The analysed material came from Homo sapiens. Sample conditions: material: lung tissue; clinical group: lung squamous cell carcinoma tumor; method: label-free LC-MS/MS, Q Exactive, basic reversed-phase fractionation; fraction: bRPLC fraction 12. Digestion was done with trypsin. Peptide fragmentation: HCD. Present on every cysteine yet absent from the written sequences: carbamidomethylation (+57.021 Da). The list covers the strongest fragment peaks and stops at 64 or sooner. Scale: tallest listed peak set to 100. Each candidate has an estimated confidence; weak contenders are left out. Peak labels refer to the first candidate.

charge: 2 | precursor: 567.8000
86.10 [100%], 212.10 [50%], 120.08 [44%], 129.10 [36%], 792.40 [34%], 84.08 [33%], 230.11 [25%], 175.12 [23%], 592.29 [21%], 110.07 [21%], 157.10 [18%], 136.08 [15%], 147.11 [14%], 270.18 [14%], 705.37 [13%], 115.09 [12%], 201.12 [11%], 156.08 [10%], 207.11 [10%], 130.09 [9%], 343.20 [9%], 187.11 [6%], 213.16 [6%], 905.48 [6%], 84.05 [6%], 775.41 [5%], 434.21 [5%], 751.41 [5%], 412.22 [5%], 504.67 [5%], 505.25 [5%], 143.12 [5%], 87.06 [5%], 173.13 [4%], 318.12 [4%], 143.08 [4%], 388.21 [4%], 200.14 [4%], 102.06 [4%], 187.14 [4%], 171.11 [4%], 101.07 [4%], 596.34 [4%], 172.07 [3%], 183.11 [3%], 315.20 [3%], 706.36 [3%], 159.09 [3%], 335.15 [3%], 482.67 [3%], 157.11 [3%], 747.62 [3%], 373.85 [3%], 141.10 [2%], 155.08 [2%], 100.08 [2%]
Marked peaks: y1+ +R 175.12; y2+ +C 335.15; y3+ +V 434.21; y4+ +A 505.25; y5+ +S 592.29; y6+ +L 705.37; y7+ +S 792.40; y8+ +L 905.48; b2+ +(+43.01)-SV 230.11; b3+ +L 343.20; y1-H2O+ 157.11; y2-NH3+ 318.12; b2-H2O+ 212.10; b4-H2O+ 412.22; a3+ 315.20; internal-AV-CO 143.12; internal-AV 171.11; internal-LS-CO 173.13; internal-LS-H2O 183.11; internal-LS 201.12; internal-VL 213.16; immonium L/I 86.10
First choice: (+43.01)-SVLSLSAVCR 0.99
Modifications: carbamylation on the N-terminus | Chemical formula: C46H83N15O16S | Mass error: -0.7 ppm | Intensity explained: 52% | Backbone bonds with an ion: 8 of 9 | From protein: F-box only protein 7 (FBXO7, Q9Y3I1) | Stretches of unproven order: S1-V2